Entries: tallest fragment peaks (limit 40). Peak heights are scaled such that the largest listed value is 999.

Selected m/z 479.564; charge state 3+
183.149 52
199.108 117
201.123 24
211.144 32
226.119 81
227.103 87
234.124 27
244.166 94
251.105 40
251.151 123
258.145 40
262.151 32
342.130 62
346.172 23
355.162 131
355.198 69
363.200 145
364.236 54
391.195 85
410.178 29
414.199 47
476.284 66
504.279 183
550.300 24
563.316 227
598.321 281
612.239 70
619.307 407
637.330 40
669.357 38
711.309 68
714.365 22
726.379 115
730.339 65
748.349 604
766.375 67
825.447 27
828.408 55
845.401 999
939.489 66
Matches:
1) DSTGHNVYSITSR (0.99)
Mods: none
Formula: C59H93N19O23
Calculated monoisotopic mass: 1435.6692 Da
Bond coverage: 7 of 12
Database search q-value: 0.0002
Protein: Palmitoyltransferase AKR1 (AKR1, P39010)
Protein positions: 688-700
Organism: Saccharomyces cerevisiae
Measured neutral mass: 1435.670 Da
Assigned peaks:
* 262.151 = y2
* 346.172 = y3-NH3
* 363.200 = y3
* 476.284 = y4
* 563.316 = y5
* 612.239 = b6
* 711.309 = b7
* 726.379 = y6
* 825.447 = y7
* 939.489 = y8

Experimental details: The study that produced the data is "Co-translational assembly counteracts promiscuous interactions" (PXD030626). Sample organism: Saccharomyces cerevisiae. The sample: material: affinity pull-down eluate. Protease for the digest: trypsin. Run on Orbitrap Fusion Lumos. Fragment peaks have been charge-reduced to 1+ wherever their charge could be determined.